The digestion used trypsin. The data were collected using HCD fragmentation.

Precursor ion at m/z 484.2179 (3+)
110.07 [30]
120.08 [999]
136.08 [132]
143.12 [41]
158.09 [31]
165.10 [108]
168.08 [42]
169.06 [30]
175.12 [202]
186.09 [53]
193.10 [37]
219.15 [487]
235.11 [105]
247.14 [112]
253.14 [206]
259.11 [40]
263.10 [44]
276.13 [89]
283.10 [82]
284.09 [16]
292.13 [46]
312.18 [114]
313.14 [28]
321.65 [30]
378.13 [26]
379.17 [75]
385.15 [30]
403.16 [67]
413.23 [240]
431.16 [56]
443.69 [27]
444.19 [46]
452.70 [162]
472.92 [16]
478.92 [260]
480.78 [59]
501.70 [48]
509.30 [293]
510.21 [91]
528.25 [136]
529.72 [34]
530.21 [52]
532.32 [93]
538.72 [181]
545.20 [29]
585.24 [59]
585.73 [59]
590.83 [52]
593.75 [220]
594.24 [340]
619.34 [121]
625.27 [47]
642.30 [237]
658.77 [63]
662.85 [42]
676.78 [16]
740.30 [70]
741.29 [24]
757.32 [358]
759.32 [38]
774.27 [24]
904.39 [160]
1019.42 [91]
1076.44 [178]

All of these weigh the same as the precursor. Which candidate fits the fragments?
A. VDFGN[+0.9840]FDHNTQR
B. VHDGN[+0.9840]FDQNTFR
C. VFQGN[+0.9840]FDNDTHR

Option C.

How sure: 99%
Fragment annotation:
110.07 → immonium H
120.08 → immonium F
158.09 → y1-NH3
175.12 → y1
186.09 → int(QG)
219.15 → a2
235.11 → int(N[+0.9840]F-CO)
247.14 → b2
263.10 → int(N[+0.9840]F)
276.13 → int(FQ)
312.18 → y2
313.14 → y5-NH3++
321.65 → y5++
378.13 → int(N[+0.9840]FD)
379.17 → y6++
413.23 → y3
443.69 → y7-H2O++
444.19 → y7-NH3++
452.70 → y7++
501.70 → y8-NH3++
510.21 → y8++
528.25 → y4
529.72 → y9-H2O++
530.21 → y9-NH3++
538.72 → y9++
593.75 → y10-H2O++
594.24 → y10-NH3++
625.27 → y5-NH3
642.30 → y5
740.30 → y6-NH3
757.32 → y6
904.39 → y7
1019.42 → y8
1076.44 → y9